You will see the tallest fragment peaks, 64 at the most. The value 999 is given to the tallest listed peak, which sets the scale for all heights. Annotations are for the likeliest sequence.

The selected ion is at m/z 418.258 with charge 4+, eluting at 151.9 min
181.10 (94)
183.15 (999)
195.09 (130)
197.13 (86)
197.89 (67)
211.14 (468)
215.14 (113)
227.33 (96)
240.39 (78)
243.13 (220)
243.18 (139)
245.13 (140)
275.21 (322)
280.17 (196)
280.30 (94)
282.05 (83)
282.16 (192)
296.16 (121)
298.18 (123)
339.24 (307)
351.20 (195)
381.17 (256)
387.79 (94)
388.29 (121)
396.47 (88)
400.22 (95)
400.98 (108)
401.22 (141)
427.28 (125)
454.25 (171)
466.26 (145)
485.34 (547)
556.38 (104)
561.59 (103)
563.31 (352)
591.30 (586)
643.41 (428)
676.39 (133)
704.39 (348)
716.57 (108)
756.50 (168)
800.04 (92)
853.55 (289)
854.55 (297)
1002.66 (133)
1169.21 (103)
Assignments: 183.15 a2 | 591.30 internal PIWGH | 485.34 y4 | 211.14 b2 | 643.41 y6 | 704.39 b6 | 275.21 y2 | 339.24 internal PLK | 854.55 y8 iso1 | 853.55 y8 | 381.17 internal WGH | 280.17 internal PLS-H2O | 454.25 internal PIWG | 756.50 y7 | 243.18 y4²⁺ | 676.39 a6 | 195.09 internal GH | 427.28 y8²⁺ | 298.18 internal PLS | 388.29 y3 | 556.38 y5
Shortlist:
#1 IPIWGHIPLSAPLKK	very strong, 99%
Mods: none; Elemental formula: C82H132N20O17; Theoretical neutral mass: 1669.0079 Da; Matched intensity: 67%; Bonds covered: 9 of 14; Protein match: HD/PDEase domain-containing protein (CT1906, Q8KB83); Residues whose order the peaks leave open: I1-P2, I3-H6

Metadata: The sample was taken from Chlorobaculum tepidum TLS. Sample conditions: material: whole cell lysate; time: 40 hours post incubation. The enzyme used for digestion was trypsin. The experiment used HCD for fragmentation.